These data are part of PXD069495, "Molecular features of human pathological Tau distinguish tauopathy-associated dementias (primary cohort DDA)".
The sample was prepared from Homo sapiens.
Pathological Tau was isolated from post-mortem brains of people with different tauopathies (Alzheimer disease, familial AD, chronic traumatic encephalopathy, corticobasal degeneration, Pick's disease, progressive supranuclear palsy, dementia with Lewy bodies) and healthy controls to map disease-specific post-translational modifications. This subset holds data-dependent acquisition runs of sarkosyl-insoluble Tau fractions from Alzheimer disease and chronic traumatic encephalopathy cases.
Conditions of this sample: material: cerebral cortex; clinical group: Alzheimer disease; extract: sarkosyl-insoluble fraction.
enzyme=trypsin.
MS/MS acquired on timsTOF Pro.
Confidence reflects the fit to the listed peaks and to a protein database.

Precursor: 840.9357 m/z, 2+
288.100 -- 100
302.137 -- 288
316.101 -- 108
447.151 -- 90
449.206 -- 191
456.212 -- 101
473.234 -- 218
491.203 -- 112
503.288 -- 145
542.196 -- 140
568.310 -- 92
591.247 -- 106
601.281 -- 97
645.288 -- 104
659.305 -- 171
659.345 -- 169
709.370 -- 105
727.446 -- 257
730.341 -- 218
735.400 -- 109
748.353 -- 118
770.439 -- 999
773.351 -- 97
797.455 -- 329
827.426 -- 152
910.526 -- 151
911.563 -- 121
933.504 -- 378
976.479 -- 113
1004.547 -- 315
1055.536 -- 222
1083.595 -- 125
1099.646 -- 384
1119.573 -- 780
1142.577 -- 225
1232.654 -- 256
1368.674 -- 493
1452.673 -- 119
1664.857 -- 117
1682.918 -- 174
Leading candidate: SVDFLDAYPGILDQK
Assignment confidence: almost certain
Elemental formula: C77H117N17O25
Explained intensity: 45%
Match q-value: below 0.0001
From protein: Peroxisomal acyl-coenzyme A oxidase 3 (ACOX3, O15254)
Protein positions: 485-499
Observed mass: 1679.857 Da
Order not shown by the fragments: S1-D3, P9-I11, L12-K15
Matched peaks:
288.100 -- 100 ?
302.137 -- 288 b3
316.101 -- 108 ?
447.151 -- 90 ?
449.206 -- 191 b4
456.212 -- 101 ?
473.234 -- 218 ?
491.203 -- 112 ?
503.288 -- 145 y4
542.196 -- 140 ?
568.310 -- 92 ?
591.247 -- 106 ?
601.281 -- 97 ?
645.288 -- 104 ?
659.305 -- 171 b6-18
659.345 -- 169 ?
709.370 -- 105 ?
727.446 -- 257 ?
730.341 -- 218 b7-18
735.400 -- 109 ?
748.353 -- 118 b7
770.439 -- 999 y7
773.351 -- 97 ?
797.455 -- 329 ?
827.426 -- 152 ?
910.526 -- 151 ?
911.563 -- 121 ?
933.504 -- 378 y8
976.479 -- 113 ?
1004.547 -- 315 y9
1055.536 -- 222 ?
1083.595 -- 125 ?
1099.646 -- 384 ?
1119.573 -- 780 y10
1142.577 -- 225 ?
1232.654 -- 256 y11
1368.674 -- 493 ?
1452.673 -- 119 ?
1664.857 -- 117 ?
1682.918 -- 174 ?